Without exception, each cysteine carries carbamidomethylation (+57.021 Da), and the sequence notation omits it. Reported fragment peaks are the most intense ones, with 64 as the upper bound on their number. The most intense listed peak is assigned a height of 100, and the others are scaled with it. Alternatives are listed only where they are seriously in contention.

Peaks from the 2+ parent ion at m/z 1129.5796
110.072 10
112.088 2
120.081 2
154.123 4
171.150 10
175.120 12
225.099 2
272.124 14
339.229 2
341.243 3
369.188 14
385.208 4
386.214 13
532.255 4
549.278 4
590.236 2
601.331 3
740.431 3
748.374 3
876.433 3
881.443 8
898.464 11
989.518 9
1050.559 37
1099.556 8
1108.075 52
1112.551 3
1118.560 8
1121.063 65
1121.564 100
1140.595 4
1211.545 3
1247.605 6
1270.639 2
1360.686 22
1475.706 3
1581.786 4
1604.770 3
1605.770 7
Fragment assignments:
- 175.120: y1 +R
- 386.214: y3 +PN
- 549.278: y4 +Y
- 748.374: y6 +AQ
- 876.433: y7 +Q
- 989.518: y8 +L
- 1118.560: y9 +E
- 1247.605: y10 +E
- 1360.686: y11 +L
- 1475.706: y12 +D
- 1604.770: y13 +E
- 1050.559: y17++
- 272.124: b2 +(carb)-DI
- 385.208: b3 +I
- 898.464: b7
- 1140.595: b9 +LE
- 369.188: y3-NH3
- 532.255: y4-NH3
- 881.443: b7-NH3
- 1121.063: p-NH3++
- 112.088: Imm-R-NH3
- 1121.564: p-NH3++ M+1
Likeliest peptide: (carb)-DIILREDLEELQAQYPNR
Estimated confidence: 0.90
Next best: n/a
Formula: C97H156N28O34
Intensity explained: 74%
Bond coverage: 14 of 17
Taxon: Mus musculus
Residues the ladder does not order: L4-R5, A13-Q14, P16-N17

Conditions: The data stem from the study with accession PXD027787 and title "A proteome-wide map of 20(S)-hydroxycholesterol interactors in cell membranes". Taxon: Mus musculus. Sample details: strain: NIH3T3; material: cell lysate; extract: biotinylated 20(S)-hydroxycholesterol probe pulldown. Protease used: trypsin. MS/MS fragmentation: HCD.